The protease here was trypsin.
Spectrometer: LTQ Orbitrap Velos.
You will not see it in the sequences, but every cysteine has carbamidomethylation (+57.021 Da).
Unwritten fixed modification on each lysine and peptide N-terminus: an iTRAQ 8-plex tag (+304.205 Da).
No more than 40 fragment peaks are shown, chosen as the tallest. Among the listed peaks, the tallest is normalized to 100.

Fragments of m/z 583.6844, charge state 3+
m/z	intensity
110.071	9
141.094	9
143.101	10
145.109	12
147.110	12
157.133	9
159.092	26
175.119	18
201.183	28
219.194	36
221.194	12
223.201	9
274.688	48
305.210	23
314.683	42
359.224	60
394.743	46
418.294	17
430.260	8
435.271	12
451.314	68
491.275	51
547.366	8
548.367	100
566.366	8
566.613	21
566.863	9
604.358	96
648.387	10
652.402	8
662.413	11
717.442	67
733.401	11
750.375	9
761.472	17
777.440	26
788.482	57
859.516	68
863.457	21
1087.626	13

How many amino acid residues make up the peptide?
11 residues in total.

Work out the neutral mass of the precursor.
1748.031 Da; that is (m/z − 1.00728) times 3.

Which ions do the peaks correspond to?
274.688 y2++, 305.210 whole tag, 451.314 y1, 491.275 b2, 548.367 y2, 604.358 b3, 662.413 y3, 717.442 b4, 777.440 y4, 788.482 b5, 859.516 b6, 1087.626 b8

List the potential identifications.
ADILAALDNPK
Probability: 0.99
Lower-ranked matches: none found

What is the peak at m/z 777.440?
For m/z 777.440, the assignment is y4: the last 4 residues (DNPK), charge 1+.

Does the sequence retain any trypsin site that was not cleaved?
No missed sites.

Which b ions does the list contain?
b2, b3, b4, b5, b6 and b8.

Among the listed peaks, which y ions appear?
y1, y2, y3 and y4.